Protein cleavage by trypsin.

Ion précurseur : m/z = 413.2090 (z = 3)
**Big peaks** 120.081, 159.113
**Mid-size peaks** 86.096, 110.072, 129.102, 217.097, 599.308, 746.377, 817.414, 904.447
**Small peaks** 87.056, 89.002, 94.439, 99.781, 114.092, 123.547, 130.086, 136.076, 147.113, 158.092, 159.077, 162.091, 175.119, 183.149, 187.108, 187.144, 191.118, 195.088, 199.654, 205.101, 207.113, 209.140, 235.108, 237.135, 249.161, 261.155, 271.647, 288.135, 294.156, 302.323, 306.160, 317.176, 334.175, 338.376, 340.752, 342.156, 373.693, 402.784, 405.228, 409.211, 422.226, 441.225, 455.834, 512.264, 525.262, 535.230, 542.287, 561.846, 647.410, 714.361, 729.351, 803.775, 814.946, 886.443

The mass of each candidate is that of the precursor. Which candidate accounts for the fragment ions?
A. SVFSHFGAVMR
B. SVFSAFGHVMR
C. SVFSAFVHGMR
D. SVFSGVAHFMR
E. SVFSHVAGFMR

Option B. The b and y ions that match come to 8 for A, 13 for B, 10 for C, 7 for D and 7 for E.

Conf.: 99%
Peaks accounted for:
- 110.072: immonium H
- 120.081: immonium F
- 158.092: y1-NH3
- 159.077: internal SA
- 159.113: a2
- 175.119: y1
- 187.108: b2
- 195.088: internal GH
- 207.113: internal FS-CO
- 209.140: internal HV-CO
- 217.097: internal FS-H2O
- 235.108: internal FS
- 237.135: internal HV
- 271.647: y4++
- 294.156: internal GHV
- 306.160: y2
- 334.175: b3
- 342.156: internal FGH
- 373.693: y6++
- 405.228: y3
- 409.211: y7++
- 441.225: internal FGHV
- 525.262: y4-NH3
- 542.287: y4
- 599.308: y5
- 729.351: y6-NH3
- 746.377: y6
- 817.414: y7
- 886.443: y8-H2O
- 904.447: y8